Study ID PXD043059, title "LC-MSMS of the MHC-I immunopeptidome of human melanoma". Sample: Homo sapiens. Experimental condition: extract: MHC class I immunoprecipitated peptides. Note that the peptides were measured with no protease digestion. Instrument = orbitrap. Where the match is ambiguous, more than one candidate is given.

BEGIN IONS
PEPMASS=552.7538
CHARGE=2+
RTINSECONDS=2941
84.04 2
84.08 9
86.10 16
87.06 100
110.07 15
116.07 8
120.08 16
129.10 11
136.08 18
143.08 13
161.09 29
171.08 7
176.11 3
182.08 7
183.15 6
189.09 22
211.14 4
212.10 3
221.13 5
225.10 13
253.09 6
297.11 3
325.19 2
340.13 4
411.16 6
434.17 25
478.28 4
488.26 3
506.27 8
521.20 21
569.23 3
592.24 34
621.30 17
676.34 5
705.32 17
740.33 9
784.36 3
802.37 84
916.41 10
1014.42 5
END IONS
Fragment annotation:
ion	m/z
y1	182.08
y2	297.11
y3	434.17
y4	521.20
y5	592.24
y6	705.32
y7	802.37
y8	916.41
b2	189.09
y7-H2O	784.36
b2-H2O	171.08
a2	161.09
internal-PL-CO	183.15
internal-PL	211.14
internal-NP	212.10
internal-SH	225.10
internal-HD	253.09
internal-NPL	325.19
internal-SHD	340.13
internal-ASHD	411.16
internal-PLASH	506.27
internal-PLASHD	621.30
imm L/I	86.10
imm N	87.06
imm H	110.07
imm Y	136.08
Likeliest peptide: TSNPLASHDY [confident]
Precursor error: +4.2 ppm; Explained intensity: 84%; Cleavages seen: 8 of 9; Taxon: Homo sapiens